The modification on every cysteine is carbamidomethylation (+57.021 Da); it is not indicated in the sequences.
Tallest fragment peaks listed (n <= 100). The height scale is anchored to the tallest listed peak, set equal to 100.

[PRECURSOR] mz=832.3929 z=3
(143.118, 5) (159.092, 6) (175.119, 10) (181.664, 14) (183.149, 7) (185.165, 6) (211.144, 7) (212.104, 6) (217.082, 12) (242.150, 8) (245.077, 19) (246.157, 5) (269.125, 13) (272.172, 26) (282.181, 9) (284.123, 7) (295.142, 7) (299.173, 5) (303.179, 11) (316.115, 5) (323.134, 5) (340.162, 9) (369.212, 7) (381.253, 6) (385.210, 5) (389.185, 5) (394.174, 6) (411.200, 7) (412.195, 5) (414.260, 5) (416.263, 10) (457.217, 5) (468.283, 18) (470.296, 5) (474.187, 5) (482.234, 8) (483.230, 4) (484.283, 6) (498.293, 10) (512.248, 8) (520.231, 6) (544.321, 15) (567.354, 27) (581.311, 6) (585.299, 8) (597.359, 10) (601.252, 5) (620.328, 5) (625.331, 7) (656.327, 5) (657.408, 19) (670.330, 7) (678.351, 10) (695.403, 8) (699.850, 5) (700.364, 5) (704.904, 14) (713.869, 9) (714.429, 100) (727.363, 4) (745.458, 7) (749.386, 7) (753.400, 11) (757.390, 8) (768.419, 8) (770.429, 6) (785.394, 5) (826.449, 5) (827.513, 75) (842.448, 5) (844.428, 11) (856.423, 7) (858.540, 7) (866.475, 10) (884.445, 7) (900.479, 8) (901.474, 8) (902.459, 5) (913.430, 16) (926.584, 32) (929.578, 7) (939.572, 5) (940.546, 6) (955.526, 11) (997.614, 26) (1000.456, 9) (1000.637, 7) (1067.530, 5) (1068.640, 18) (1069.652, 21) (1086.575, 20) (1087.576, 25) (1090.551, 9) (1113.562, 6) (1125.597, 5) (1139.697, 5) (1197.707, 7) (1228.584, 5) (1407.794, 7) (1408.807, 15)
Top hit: DEAPADLAGQLWDLSGWTEAGHR [90%]
Theoretical neutral mass: 2494.1513 Da; Precursor mass error: +2.2 ppm; Explained intensity: 11%; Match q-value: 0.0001; Protein's organism: Mycobacterium tuberculosis; Observed mass: 2494.157 Da; Stretches of unproven order: D1-E2, P4-W12, T18-H22
Ions assigned: y1+ at 175.119, y6+ at 670.330, y7+ at 856.423, y8+ at 913.430, y8++ at 457.217, y9+ at 1000.456, y10+ at 1113.562, y11+ at 1228.584, y20++ at 1090.551, y20+++ at 727.363, b2+ at 245.077, b3+ at 316.115, a2+ at 217.082, W immonium at 159.092
Probably co-isolated: VSPLAVQMIM[+15.9949]PNGAAAVIGLQLGAR/3 at m/z 831.79, with y2+ at 246.157, y3+ at 303.179, y4+ at 416.263, b5+ at 468.283, y5+ at 544.321, b6+ at 567.354, y6+ at 657.408, y7+ at 714.429, b8+ at 826.449, y8+ at 827.513, y9+ at 926.584, y10+ at 997.614, b10+ at 1086.575, y12+ at 1139.697

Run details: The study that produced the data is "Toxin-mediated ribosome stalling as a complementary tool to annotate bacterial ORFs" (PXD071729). Source species: Mycobacterium tuberculosis H37Rv. Protein digestion was performed with trypsin. Data acquired on Orbitrap Eclipse.